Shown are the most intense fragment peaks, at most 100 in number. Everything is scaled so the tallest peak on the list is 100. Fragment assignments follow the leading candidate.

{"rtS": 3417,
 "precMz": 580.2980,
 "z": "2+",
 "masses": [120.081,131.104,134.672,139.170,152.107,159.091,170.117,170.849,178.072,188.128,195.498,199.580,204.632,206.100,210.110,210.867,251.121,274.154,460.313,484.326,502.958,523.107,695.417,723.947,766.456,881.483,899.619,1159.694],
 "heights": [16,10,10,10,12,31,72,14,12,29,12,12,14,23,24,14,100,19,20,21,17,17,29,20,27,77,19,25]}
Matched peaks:
y4 484.33
y6 695.42
y7 766.46
y8 881.48
a2 251.12
imm(F) 120.08
Rank 1: MFDANPPVLR
Assignment confidence: 0.90
Modifications: none | Formula: C52H82N14O14S | Calculated monoisotopic mass: 1158.5856 Da | Precursor error: -3.5 ppm | Bond coverage: 4 of 9 | From protein: Uncharacterized protein (THSYN_28540, A0A2K8UG44) | Location: 3-12 | Order not shown by the fragments: M1-F2, N5-P6, P7-R10

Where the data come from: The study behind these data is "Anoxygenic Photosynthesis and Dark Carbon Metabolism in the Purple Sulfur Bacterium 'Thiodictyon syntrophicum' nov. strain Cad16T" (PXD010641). Biological source: Candidatus Thiodictyon syntrophicum str. Cad16. Recorded for this sample: strain: Cad16T; genome: GCA_002813775.1; material: cells from in situ dialysis bag culture; medium: autotrophic Pfennig's medium II; setting: Lake Cadagno chemocline, in situ. Protease: trypsin. The instrument was Q Exactive, and the fragmentation method was HCD.